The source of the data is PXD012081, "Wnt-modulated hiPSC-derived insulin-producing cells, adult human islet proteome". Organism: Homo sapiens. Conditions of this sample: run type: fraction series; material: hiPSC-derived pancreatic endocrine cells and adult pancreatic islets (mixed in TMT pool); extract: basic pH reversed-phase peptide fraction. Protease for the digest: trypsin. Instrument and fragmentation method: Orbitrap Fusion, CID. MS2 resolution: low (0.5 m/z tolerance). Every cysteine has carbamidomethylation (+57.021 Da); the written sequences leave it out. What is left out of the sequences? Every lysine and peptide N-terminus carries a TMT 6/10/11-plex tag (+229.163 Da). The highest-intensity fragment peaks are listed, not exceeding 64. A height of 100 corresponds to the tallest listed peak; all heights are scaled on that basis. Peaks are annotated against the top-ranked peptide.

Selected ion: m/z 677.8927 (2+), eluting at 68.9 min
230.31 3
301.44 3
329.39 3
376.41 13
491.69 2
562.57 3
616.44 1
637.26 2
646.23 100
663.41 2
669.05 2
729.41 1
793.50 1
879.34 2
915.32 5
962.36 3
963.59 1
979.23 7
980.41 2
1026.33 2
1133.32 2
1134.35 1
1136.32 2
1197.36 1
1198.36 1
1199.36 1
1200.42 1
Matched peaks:
| m/z | ion |
|---|---|
| 376.41 | y1 |
| 301.44 | a1 |
| 562.57 | y3 |
| 329.39 | b1 |
| 669.05 | parent-H2O 2+ |
| 793.50 | b5 |
Best candidate: VM(ox)GFLADK 99%
Molecular formula: C56[13C]8H105N11[15N]2O16S
Calculated monoisotopic mass: 1353.7732 Da
Precursor error: -1.7 ppm
Explained intensity: 14%
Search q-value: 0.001
Organism: Homo sapiens
Neutral mass: 1353.771 Da
Order taken from the database: M2-L5, A6-D7